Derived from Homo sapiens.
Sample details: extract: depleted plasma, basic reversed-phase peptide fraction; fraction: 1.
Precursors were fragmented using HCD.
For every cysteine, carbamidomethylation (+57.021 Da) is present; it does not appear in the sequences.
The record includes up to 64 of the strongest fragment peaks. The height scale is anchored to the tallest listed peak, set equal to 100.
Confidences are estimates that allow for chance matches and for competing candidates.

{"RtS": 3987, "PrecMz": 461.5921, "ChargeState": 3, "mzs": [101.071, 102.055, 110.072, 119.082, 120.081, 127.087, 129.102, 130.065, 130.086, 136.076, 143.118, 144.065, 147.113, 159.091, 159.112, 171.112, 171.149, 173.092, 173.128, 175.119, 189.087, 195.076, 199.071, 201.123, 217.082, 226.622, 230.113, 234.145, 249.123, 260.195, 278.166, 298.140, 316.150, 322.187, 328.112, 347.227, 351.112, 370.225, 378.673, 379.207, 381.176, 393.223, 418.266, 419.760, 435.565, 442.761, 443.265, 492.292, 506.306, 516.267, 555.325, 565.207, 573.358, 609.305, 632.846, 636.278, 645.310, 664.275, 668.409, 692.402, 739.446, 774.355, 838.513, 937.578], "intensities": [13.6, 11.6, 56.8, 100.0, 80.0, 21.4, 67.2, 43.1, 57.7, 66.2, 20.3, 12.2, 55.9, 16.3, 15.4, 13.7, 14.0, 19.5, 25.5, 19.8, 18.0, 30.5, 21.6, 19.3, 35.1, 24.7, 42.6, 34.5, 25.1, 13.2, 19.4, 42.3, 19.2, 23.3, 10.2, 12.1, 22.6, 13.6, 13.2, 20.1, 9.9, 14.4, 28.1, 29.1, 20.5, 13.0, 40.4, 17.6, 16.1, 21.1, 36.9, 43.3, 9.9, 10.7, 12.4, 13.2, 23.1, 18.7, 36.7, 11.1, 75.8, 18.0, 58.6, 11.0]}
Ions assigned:
147.11 y1
234.15 y2
347.23 y3
418.27 y4
555.33 y5
278.17 y5^2
668.41 y6
739.45 y7
370.23 y7^2
838.51 y8
419.76 y8^2
937.58 y9
230.11 b2
129.10 y1-H2O
130.09 y1-NH3
201.12 y4-NH3^2
632.85 y12-NH3^2
328.11 b3-NH3
298.14 internal DTV-H2O
316.15 internal DTV
322.19 internal ALH
393.22 internal ALHA
101.07 Q immonium
110.07 H immonium
Rank 1: TQDTVVALHALSK (0.99)
Modified residues: none
Monoisotopic mass: 1381.7565 Da
Explained intensity: 44%
Protein match: Alpha-2-macroglobulin (A2M, P01023)
Protein positions: 1251-1263
Taxon: Homo sapiens
Precursor neutral mass: 1381.754 Da
Stretches of unproven order: T1-Q2, D3-T4